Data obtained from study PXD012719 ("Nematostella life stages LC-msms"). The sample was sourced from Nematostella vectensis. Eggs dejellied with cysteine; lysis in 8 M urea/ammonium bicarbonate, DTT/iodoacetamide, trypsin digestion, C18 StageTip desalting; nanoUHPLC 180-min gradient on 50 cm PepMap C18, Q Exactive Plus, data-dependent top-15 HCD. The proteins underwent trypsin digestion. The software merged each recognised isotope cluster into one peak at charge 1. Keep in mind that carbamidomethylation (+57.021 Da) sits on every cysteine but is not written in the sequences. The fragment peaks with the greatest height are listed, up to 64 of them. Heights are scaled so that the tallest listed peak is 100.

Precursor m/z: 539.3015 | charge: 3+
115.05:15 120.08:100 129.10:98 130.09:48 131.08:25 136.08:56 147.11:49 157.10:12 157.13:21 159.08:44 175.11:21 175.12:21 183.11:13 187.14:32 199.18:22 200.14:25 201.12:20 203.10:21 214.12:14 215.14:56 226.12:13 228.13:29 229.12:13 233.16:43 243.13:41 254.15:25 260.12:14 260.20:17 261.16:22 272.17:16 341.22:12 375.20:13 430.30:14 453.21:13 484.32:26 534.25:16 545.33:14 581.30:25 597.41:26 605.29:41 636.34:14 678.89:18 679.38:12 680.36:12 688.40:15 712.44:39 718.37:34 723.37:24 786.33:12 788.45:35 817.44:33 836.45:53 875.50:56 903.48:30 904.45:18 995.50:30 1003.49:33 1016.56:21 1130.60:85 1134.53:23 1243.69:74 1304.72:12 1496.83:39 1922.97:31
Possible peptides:
1. TGTLINIDDKDGIIK [99%]
PTMs: none | Formula: C70H122N18O25 | Precursor error: -0.1 ppm | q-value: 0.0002 | Source protein: Transcription elongation factor SPT5 (NEMVEDRAFT_v1g171618, A7SKK6) | Residues: 453-467 | Taxon: Nematostella vectensis
What each peak is:
- y1, 147.11
- y2, 260.20
- y3²⁺, 187.14
- y4, 430.30
- y5, 545.33
- y7, 788.45
- y8, 903.48
- y9, 1016.56
- y10, 1130.60
- y11, 1243.69
- y12²⁺, 678.89
- b2, 159.08
- b3, 260.12
- y1-H2O, 129.10
- y1-NH3, 130.09
- y14-H2O, 1496.83
- a2, 131.08
- internal LIN, 341.22